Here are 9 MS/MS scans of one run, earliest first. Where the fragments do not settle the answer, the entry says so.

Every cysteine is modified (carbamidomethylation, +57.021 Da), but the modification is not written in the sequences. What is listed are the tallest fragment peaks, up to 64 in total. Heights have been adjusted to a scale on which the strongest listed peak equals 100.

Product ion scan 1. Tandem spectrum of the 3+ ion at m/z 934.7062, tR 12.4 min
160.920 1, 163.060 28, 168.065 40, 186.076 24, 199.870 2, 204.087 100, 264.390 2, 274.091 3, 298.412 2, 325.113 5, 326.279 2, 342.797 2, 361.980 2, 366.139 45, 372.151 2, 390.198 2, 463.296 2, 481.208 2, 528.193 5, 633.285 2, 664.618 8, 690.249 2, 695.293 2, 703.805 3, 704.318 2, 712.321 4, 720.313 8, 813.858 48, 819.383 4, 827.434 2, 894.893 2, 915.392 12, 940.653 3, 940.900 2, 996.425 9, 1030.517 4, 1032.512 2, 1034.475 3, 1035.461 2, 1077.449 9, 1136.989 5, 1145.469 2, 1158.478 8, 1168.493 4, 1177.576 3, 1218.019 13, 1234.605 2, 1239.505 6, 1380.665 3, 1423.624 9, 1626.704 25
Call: TSN(+1378.48)SSQVSNEQDK
Confidence: highly likely, 90%
Competing matches: none in contention
Explained peaks: 168.065 -> oxonium HexNAc-2H2O | 186.076 -> oxonium HexNAc-H2O | 204.087 -> oxonium HexNAc | 366.139 -> oxonium HexHexNAc | 372.151 -> b4-H2O | 390.198 -> y3 | 528.193 -> oxonium Hex2HexNAc | 633.285 -> y5 | 664.618 -> Y3 3+ | 704.318 -> b7 | 712.321 -> Y0 2+ | 720.313 -> y6 | 813.858 -> Y1 2+ | 819.383 -> y7 | 915.392 -> Y2 2+ | 996.425 -> Y3 2+ | 1034.475 -> y9 | 1077.449 -> Y4 2+ | 1145.469 -> b11-NH3 | 1158.478 -> Y5 2+ | 1423.624 -> Y0 | 1626.704 -> Y1

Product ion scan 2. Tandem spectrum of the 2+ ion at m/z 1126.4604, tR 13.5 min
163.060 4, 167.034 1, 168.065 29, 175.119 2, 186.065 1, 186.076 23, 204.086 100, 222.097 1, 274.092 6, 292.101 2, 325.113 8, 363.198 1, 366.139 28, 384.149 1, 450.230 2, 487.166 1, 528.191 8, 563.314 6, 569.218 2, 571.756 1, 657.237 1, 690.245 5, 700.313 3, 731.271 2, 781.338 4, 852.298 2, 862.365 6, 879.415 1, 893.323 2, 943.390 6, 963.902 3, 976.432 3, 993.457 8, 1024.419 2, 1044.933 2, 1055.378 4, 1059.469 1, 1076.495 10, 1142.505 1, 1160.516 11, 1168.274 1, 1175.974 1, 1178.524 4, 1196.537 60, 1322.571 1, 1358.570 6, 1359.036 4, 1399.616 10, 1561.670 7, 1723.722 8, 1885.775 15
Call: NNSDISSTR carrying about 1257 Da of N-glycan of unsettled composition, taking the precursor as the M+1 isotope peak
Confidence: highly likely, 90%
Competing matches: none in contention
Explained peaks: 168.065 -> oxonium HexNAc-2H2O | 175.119 -> y1 | 186.076 -> oxonium HexNAc-H2O | 204.086 -> oxonium HexNAc | 363.198 -> y3 | 366.139 -> oxonium HexHexNAc | 450.230 -> y4 | 528.191 -> oxonium Hex2HexNAc | 563.314 -> y5 | 700.313 -> Y2 2+ | 781.338 -> Y3 2+ | 862.365 -> Y4 2+ | 879.415 -> y8 | 943.390 -> Y5 2+ | 993.457 -> Y0 | 1196.537 -> Y1 | 1399.616 -> Y2 | 1561.670 -> Y3 | 1723.722 -> Y4 | 1885.775 -> Y5

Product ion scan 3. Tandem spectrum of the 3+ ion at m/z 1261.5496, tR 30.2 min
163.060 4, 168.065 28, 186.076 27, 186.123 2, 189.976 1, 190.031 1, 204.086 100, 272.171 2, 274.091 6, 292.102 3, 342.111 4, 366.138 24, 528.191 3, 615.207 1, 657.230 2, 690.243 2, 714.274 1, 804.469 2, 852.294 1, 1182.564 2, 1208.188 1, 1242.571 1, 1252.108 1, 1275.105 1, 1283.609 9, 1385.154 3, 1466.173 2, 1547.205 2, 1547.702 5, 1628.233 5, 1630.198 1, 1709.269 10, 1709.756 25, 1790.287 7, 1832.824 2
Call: no peptide assigned

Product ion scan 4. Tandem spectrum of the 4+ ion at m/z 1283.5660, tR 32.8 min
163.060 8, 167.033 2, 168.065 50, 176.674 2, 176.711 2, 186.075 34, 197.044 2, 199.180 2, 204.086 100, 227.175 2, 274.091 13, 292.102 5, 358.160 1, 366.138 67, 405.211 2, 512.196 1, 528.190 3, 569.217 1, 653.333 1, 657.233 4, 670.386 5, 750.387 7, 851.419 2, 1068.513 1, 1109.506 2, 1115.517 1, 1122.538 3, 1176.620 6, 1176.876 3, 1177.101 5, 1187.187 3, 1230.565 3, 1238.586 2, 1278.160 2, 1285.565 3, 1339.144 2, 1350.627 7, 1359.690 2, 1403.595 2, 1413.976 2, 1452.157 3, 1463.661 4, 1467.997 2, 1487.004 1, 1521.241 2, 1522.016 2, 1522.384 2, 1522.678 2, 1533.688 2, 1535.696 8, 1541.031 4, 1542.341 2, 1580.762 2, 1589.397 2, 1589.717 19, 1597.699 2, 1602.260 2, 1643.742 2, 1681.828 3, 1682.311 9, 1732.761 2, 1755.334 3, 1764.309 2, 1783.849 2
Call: unknown

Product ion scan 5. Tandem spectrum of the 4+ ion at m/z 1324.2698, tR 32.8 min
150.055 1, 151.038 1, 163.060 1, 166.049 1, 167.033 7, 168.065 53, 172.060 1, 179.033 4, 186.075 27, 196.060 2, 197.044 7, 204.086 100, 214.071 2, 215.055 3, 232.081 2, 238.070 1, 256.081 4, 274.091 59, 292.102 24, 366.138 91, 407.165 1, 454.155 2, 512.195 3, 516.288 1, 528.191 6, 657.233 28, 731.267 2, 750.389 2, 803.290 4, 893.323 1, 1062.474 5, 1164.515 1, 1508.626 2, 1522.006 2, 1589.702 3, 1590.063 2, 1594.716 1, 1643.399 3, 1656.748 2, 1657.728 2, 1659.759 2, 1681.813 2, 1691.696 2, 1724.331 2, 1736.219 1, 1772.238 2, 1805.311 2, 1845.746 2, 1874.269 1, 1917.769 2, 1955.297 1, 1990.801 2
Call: no reliable match

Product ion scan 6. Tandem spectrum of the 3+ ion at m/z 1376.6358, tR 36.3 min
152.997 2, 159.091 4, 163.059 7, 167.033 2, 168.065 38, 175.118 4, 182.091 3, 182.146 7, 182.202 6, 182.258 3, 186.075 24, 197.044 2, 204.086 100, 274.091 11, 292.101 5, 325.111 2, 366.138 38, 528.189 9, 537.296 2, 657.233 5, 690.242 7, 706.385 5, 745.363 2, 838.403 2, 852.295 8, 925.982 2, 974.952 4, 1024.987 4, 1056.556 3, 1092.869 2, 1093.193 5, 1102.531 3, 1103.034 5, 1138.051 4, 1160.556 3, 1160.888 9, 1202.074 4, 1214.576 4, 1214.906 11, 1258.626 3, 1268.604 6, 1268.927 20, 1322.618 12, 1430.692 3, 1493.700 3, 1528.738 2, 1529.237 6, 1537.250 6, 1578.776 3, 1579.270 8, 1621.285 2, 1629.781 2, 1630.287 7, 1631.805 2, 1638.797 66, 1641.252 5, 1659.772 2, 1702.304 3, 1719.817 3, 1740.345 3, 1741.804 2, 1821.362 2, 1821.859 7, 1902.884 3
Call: VNGTWLQAGVVSWGEGCAQPNRPGIYTR plus an N-glycan near 1054 Da; its composition is open
Confidence: highly likely, 90%
Competing matches: none in contention
Explained peaks: 159.091 -> W immonium | 168.065 -> oxonium HexNAc-2H2O | 175.118 -> y1 | 186.075 -> oxonium HexNAc-H2O | 204.086 -> oxonium HexNAc | 366.138 -> oxonium HexHexNAc | 528.189 -> oxonium Hex2HexNAc | 537.296 -> y9 2+ | 706.385 -> y6 | 745.363 -> y13 2+ | 838.403 -> y15 2+ | 974.952 -> y17 2+ | 1056.556 -> y9-NH3 | 1092.869 -> Y1 3+ | 1102.531 -> y20 2+ | 1103.034 -> y20 2+ isotope | 1138.051 -> y21 2+ | 1160.556 -> Y2 3+ | 1160.888 -> Y2 3+ isotope | 1202.074 -> y22 2+ | 1214.576 -> Y3 3+ | 1214.906 -> Y3 3+ isotope | 1258.626 -> y23 2+ | 1268.604 -> Y4 3+ | 1322.618 -> Y5 3+ | 1430.692 -> y26 2+ | 1537.250 -> Y0 2+ | 1638.797 -> Y1 2+ | 1740.345 -> Y2 2+ | 1821.362 -> Y3 2+ | 1821.859 -> Y3 2+ isotope

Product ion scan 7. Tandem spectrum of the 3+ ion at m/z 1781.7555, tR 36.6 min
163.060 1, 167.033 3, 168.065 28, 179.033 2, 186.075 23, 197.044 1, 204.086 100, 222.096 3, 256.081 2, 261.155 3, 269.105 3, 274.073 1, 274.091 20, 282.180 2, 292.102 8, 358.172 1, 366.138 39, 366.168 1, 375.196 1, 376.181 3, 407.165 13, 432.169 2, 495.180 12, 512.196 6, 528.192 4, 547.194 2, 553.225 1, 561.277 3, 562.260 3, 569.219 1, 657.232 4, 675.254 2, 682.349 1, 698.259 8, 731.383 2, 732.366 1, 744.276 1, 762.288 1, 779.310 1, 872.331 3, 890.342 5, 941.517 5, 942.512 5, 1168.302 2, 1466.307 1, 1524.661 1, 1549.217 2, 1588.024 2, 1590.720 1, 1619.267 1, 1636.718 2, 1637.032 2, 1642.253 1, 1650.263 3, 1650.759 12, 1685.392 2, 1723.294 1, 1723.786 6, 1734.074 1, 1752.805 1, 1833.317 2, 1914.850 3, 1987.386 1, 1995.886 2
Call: MHYDQSQPPYYNVTAM(+15.99)NVPIAVWNGGK plus an N-glycan near 2247 Da; its composition is open
Confidence: highly likely, 90%
Competing matches: none in contention
Explained peaks: 168.065 -> oxonium HexNAc-2H2O | 186.075 -> oxonium HexNAc-H2O | 204.086 -> oxonium HexNAc | 261.155 -> y3 | 269.105 -> b2 | 274.091 -> oxonium NeuAc-H2O | 282.180 -> internal-PIA | 292.102 -> oxonium NeuAc | 358.172 -> y4-NH3 | 366.138 -> oxonium HexHexNAc | 375.196 -> y4 | 432.169 -> b3 | 512.196 -> oxonium HexHexNAcFuc | 528.192 -> oxonium Hex2HexNAc | 547.194 -> b4 | 561.277 -> y5 | 657.232 -> oxonium HexHexNAcNeuAc | 675.254 -> b5 | 731.383 -> y7 | 744.276 -> b6-H2O | 762.288 -> b6 | 872.331 -> b7-H2O | 890.342 -> b7 | 941.517 -> y9 | 1650.263 -> Y1 2+ | 1650.759 -> Y1 2+ isotope | 1723.294 -> Y1+Fuc 2+

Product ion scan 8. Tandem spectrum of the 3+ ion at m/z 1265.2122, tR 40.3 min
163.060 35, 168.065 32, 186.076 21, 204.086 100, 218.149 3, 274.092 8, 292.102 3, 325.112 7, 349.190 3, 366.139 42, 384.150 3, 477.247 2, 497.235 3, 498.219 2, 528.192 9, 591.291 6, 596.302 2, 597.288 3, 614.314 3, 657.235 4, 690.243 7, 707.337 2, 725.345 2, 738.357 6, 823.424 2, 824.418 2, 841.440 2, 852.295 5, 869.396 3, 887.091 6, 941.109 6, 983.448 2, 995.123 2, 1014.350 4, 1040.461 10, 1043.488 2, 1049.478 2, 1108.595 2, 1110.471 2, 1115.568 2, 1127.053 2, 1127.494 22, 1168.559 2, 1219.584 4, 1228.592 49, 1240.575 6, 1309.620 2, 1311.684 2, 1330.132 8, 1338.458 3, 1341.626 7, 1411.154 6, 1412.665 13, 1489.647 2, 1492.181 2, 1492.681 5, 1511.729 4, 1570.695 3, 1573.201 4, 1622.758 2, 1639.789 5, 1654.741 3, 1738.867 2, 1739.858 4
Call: ENGTLVQVATISGNMFNQMAK carrying about 1541 Da of N-glycan of unsettled composition
Confidence: highly likely, 90%
Competing matches: none in contention
Explained peaks: 168.065 -> oxonium HexNAc-2H2O | 186.076 -> oxonium HexNAc-H2O | 204.086 -> oxonium HexNAc | 218.149 -> y2 | 349.190 -> y3 | 366.139 -> oxonium HexHexNAc | 384.150 -> b4-H2O | 477.247 -> y4 | 497.235 -> b5-H2O | 498.219 -> b5-NH3 | 528.192 -> oxonium Hex2HexNAc | 591.291 -> y5 | 596.302 -> b6-H2O | 597.288 -> b6-NH3 | 614.314 -> b6 | 725.345 -> b7-NH3 | 738.357 -> y6 | 823.424 -> b8-H2O | 824.418 -> b8-NH3 | 841.440 -> b8 | 869.396 -> y7 | 887.091 -> Y2 3+ | 941.109 -> Y3 3+ | 983.448 -> y8 | 995.123 -> Y4 3+ | 1040.461 -> y9 | 1108.595 -> b11-H2O | 1110.471 -> y10-NH3 | 1127.053 -> Y0 2+ | 1127.494 -> y10 | 1228.592 -> Y1 2+ | 1240.575 -> y11 | 1330.132 -> Y2 2+ | 1341.626 -> y12 | 1411.154 -> Y3 2+ | 1412.665 -> y13 | 1492.181 -> Y4 2+ | 1492.681 -> Y4 2+ isotope | 1511.729 -> y14 | 1573.201 -> Y5 2+ | 1622.758 -> y15-NH3 | 1639.789 -> y15 | 1738.867 -> y16 | 1739.858 -> y16 isotope

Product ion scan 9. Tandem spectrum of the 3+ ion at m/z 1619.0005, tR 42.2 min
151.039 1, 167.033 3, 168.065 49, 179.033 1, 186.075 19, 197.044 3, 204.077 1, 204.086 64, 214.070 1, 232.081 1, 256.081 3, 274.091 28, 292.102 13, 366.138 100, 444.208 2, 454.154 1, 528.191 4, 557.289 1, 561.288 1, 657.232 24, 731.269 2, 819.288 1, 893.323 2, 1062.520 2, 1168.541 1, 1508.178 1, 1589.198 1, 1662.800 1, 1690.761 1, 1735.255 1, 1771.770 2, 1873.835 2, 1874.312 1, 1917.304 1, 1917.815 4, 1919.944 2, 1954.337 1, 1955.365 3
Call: unassigned

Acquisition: Proteins were subjected to digestion with trypsin. Fragmentation | HCD.